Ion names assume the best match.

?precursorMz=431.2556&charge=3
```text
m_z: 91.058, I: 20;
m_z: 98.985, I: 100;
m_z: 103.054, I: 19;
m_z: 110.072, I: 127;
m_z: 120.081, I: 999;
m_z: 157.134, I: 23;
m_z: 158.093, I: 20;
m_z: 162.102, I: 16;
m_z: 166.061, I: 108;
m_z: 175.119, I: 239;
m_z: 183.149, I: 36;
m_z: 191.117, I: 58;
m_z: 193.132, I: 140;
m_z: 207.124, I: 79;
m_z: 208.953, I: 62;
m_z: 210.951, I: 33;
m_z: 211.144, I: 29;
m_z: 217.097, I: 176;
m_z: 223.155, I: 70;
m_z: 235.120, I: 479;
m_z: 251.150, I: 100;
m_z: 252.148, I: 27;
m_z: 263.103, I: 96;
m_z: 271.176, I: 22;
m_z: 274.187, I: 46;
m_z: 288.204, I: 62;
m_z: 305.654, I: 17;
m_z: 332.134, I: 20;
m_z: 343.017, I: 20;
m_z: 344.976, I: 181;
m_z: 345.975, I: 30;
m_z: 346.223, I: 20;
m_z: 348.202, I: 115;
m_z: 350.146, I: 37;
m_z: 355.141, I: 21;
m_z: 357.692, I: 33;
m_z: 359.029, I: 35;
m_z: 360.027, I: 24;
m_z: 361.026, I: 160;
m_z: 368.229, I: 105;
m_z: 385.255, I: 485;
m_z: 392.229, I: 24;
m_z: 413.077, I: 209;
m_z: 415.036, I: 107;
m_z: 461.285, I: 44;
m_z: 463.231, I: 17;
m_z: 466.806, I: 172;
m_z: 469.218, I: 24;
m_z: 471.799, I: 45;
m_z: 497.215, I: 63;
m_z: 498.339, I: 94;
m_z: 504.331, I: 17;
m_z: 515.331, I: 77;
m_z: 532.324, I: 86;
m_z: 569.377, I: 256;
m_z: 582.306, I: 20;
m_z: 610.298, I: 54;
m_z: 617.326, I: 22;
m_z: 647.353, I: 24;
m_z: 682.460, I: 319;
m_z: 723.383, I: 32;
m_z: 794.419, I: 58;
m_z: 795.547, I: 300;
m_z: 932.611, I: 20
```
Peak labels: imm H 110.072, imm F 120.081, y(1)-NH3+ 158.093, y(1)+ 175.119, internal LP-CO 183.149, y(3)++ 193.132, internal PH-CO 207.124, internal LP 211.144, internal HL-CO 223.155, internal PH 235.120, internal HL 251.150, b(2)+ 263.103, y(2)-NH3+ 271.176, y(2)+ 288.204, b(5)++ 305.654, internal PHL 348.202, internal DPH 350.146, y(3)-NH3+ 368.229, y(3)+ 385.255, internal PHLL 461.285, internal DPHL 463.231, y(8)++ 466.806, a(4)+ 469.218, b(4)+ 497.215, y(4)+ 498.339, y(9)++ 515.331, internal PHLLA 532.324, y(5)+ 569.377, a(5)+ 582.306, b(5)+ 610.298, y(6)+ 682.460, b(6)+ 723.383, b(7)+ 794.419, y(7)+ 795.547, y(8)+ 932.611
Assignment: FDPHLLALPLR
Reliability: firm, 99%
Calculated mass: 1290.7448 Da
Matched intensity: 74%
Bonds covered: 9 of 10
From protein: N-acetyltransferase domain-containing protein (FRAAL1873, Q0RPK8)
Position in protein: 135-145
Neutral mass: 1290.745 Da

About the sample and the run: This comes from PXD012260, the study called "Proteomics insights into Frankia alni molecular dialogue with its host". In terms of species, the sample is from Frankia alni ACN14a. Sample details: strain: ACN14a. Proteins were cut into peptides with trypsin. MS/MS acquired on Q Exactive.